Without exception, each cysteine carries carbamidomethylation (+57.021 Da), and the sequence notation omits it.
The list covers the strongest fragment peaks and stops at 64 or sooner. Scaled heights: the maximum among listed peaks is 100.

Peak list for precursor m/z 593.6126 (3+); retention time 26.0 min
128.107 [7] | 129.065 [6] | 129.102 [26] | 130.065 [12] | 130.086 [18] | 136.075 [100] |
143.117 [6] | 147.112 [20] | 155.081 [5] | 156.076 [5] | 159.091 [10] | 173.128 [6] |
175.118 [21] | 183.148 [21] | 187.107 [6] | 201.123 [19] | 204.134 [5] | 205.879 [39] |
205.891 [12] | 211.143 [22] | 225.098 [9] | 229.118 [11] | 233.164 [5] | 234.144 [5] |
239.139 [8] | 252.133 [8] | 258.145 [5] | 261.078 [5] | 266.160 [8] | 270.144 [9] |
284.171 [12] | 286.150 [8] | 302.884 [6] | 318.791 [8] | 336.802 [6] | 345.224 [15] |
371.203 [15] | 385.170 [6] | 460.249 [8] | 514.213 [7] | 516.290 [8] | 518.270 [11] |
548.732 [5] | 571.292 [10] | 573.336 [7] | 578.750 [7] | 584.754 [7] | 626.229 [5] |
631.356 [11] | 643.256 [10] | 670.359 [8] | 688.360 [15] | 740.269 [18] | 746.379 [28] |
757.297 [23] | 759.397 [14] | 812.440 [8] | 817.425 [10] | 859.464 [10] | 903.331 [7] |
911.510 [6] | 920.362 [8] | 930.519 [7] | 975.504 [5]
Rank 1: (+26.02)-KDDEENYLDLFSHK
Probability: 0.85
Calculated monoisotopic mass: 1777.8159 Da; Mass error: +0.0 ppm; Cleavages seen: 12 of 13; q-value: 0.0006; Protein's organism: Mus musculus; Neutral mass: 1777.816 Da
Peak annotations: immonium Y 136.075 | y6 746.379 | y1-H2O 129.102 | b6 757.297 | y1 147.112 | int LD-CO 201.123 | b6-NH3 740.269 | y1-NH3 130.086 | y3 371.203 | y2 284.171 | y4 518.270 | y5 631.356 | int LD 229.118 | b5 643.256 | y7 859.464 | b2 270.144 | int SH 225.098 | b2-H2O 252.133 | b7 920.362 | y2-H2O 266.160 | b7-NH3 903.331 | b4 514.213 | b3 385.170 | b5-NH3 626.229

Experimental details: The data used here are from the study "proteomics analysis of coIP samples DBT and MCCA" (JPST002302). The biological material was derived from Mus musculus. Sample conditions: genotype: wild type; treatment: IgG control pull-down. Digestion of the proteins employed trypsin. Instrument: Q Exactive (fragmentation by HCD).